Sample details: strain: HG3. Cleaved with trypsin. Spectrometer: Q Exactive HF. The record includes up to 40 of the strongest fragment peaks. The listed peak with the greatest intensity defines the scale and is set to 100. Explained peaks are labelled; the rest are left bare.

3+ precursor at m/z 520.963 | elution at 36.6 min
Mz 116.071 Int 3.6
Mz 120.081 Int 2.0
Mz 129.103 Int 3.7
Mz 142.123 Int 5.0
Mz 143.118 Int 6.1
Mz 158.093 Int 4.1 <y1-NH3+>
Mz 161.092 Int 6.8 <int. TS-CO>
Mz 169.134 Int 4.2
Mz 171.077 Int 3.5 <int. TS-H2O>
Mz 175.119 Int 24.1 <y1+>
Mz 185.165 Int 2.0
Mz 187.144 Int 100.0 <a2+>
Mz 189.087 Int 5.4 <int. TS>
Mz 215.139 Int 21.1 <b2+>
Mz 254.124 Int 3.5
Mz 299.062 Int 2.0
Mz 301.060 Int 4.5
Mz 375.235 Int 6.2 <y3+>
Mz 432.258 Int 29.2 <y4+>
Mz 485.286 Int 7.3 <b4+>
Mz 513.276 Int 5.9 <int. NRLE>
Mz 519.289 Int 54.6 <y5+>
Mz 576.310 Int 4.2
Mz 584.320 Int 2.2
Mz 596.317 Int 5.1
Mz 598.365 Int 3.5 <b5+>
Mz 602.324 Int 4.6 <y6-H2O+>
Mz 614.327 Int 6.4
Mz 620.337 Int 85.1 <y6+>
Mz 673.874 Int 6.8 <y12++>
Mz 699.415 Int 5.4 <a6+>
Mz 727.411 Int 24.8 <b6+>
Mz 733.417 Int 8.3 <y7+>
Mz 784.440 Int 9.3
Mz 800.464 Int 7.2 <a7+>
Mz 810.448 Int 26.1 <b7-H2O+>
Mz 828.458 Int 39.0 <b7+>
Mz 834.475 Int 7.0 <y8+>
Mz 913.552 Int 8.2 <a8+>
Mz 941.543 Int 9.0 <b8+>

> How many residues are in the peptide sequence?
Length: 14 residues.

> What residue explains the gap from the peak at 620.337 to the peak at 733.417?
Difference 113.080, in line with leucine or isoleucine (L/I) (residue mass 113.084).

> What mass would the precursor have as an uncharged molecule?
1559.867 Da, where the mass equals 3 times (m/z − 1.00728).

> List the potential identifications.
TINRLETITSGSIR - 0.99

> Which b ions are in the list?
b2, b4, b5, b6, b7 and b8.

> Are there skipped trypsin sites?
1, namely after R4.

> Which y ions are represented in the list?
y1, y3, y4, y5, y6, y7, y8 and y12.